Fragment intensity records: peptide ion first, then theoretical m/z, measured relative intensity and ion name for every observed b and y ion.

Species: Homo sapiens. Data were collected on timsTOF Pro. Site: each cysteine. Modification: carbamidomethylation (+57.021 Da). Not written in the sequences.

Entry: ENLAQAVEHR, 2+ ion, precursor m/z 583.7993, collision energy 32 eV
312.178 [61] (y_2), 441.220 [54] (y_3), 540.289 [100] (y_4),
556.273 [53] (b_5), 611.326 [87] (y_5), 739.385 [65] (y_6),
810.422 [75] (y_7), 855.421 [39] (b_8), 923.506 [31] (y_8),
1037.549 [31] (y_9)

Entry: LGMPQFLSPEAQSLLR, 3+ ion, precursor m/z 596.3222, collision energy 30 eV
401.287 [100] (y_3), 488.319 [39] (y_4), 527.265 [38] (b_5),
616.378 [55] (y_5), 674.333 [61] (b_6), 687.415 [55] (y_6),
743.407 [42] (y_13 2+), 787.417 [61] (b_7), 816.457 [40] (y_7),
874.449 [38] (b_8), 913.510 [77] (y_8), 1000.542 [77] (y_9),
1113.626 [30] (y_10)

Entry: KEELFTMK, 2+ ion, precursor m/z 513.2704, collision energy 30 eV
278.153 [77] (y_2), 379.201 [85] (y_3), 500.271 [65] (b_4),
526.269 [14] (y_4), 639.353 [53] (y_5), 647.340 [45] (b_5),
748.388 [50] (b_6), 768.396 [35] (y_6), 897.439 [100] (y_7)

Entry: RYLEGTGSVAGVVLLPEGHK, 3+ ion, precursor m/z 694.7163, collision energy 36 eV
341.193 [51] (y_3), 433.256 [65] (b_3), 446.766 [77] (y_8 2+),
496.300 [74] (y_9 2+), 517.767 [64] (b_10 2+), 546.278 [45] (b_11 2+),
562.298 [42] (b_4), 567.289 [100] (y_5), 595.812 [67] (b_12 2+),
619.320 [67] (b_5), 645.346 [67] (b_13 2+), 680.373 [57] (y_6),
720.367 [27] (b_6), 777.389 [40] (b_7), 793.457 [57] (y_7),
864.421 [63] (b_8), 892.525 [56] (y_8), 963.489 [64] (b_9),
963.520 [43] (y_19 2+), 1034.526 [49] (b_10), 1048.615 [20] (y_10),
1091.548 [59] (b_11), 1119.652 [29] (y_11), 1190.616 [43] (b_12)

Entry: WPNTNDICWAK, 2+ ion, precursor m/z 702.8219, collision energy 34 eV
398.182 [36] (b_3), 404.229 [27] (y_3), 499.230 [47] (b_4),
564.260 [26] (y_4), 677.344 [42] (y_5), 728.300 [100] (b_6),
792.371 [32] (y_6), 841.384 [23] (b_7), 906.414 [49] (y_7),
1001.415 [39] (b_8), 1007.461 [27] (y_8), 1121.504 [11] (y_9),
1218.557 [44] (y_10), 1258.531 [44] (b_10)

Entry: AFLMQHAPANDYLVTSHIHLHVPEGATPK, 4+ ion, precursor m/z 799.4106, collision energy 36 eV
219.113 [41] (b_2), 332.197 [29] (b_3), 345.213 [32] (y_3),
468.251 [73] (y_9 2+), 473.272 [23] (y_5), 524.793 [66] (y_10 2+),
591.296 [44] (b_5), 598.779 [49] (b_11 2+), 602.314 [28] (y_6),
649.864 [48] (y_12 2+), 680.311 [41] (b_12 2+), 699.367 [94] (y_7),
718.394 [48] (y_13 2+), 728.355 [34] (b_6), 736.853 [40] (b_13 2+),
761.910 [67] (y_14 2+), 798.436 [42] (y_8), 799.392 [50] (b_7),
812.434 [66] (y_15 2+), 861.968 [100] (y_16 2+), 918.510 [5] (y_17 2+),
935.495 [44] (y_9), 967.482 [40] (b_9), 1000.042 [48] (y_18 2+),
1048.579 [23] (y_10), 1057.555 [67] (y_19 2+), 1074.028 [32] (b_19 2+),
1081.525 [29] (b_10), 1130.570 [32] (b_20 2+), 1196.552 [16] (b_11),
1198.621 [33] (y_22 2+), 1298.722 [51] (y_12), 1359.615 [19] (b_12)

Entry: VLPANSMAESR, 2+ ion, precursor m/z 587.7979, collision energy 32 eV
462.231 [20] (y_4), 593.271 [29] (y_5), 680.303 [49] (y_6),
794.346 [32] (y_7), 865.383 [55] (y_8), 962.436 [100] (y_9)

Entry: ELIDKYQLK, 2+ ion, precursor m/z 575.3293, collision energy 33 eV
243.134 [41] (b_2), 388.255 [39] (y_3), 551.319 [42] (y_4),
679.414 [69] (y_5), 762.403 [19] (b_6), 794.441 [100] (y_6),
907.525 [30] (y_7), 1003.546 [24] (b_8), 1020.609 [17] (y_8)

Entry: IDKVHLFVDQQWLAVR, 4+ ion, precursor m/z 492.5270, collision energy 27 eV
345.224 [82] (y_3), 357.213 [79] (b_3), 458.309 [58] (y_4),
534.298 [61] (b_9 2+), 593.341 [76] (b_5), 598.327 [35] (b_10 2+),
644.388 [72] (y_5), 706.425 [38] (b_6), 755.396 [100] (b_12 2+),
772.446 [19] (y_6), 853.493 [46] (b_7), 927.505 [40] (y_15 2+),
952.561 [46] (b_8)

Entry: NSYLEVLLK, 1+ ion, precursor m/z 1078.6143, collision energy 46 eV
373.281 [86] (y_3), 607.272 [81] (b_5), 706.341 [100] (b_6),
819.425 [76] (b_7), 932.509 [16] (b_8)

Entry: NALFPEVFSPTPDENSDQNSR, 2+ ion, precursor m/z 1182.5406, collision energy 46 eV
299.171 [63] (b_3), 376.194 [100] (y_3), 446.240 [56] (b_4),
619.279 [97] (y_5), 706.311 [39] (y_6), 771.404 [58] (b_7),
820.354 [62] (y_7), 918.472 [42] (b_8), 1161.477 [29] (y_10),
1203.604 [44] (b_11), 1359.577 [51] (y_12), 1446.609 [29] (y_13),
1593.678 [38] (y_14), 1658.770 [7] (b_15)

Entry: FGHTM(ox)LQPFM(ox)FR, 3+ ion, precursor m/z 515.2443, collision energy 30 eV
295.623 [100] (b_5 2+), 322.187 [31] (y_2), 443.204 [91] (b_4),
590.239 [73] (b_5), 616.291 [25] (y_4), 685.307 [71] (b_11 2+),
703.323 [89] (b_6), 713.344 [65] (y_5), 841.403 [53] (y_6)

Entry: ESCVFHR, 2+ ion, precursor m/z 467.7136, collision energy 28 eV
312.178 [83] (y_2), 459.246 [100] (y_3), 558.315 [64] (y_4),
718.345 [86] (y_5), 805.377 [75] (y_6)

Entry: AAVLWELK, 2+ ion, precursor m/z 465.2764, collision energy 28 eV
242.150 [10] (b_3), 260.197 [10] (y_2), 355.234 [6] (b_4),
389.239 [20] (y_3), 541.313 [9] (b_5), 575.319 [45] (y_4),
670.356 [2] (b_6), 688.403 [100] (y_5), 787.471 [27] (y_6),
858.508 [11] (y_7)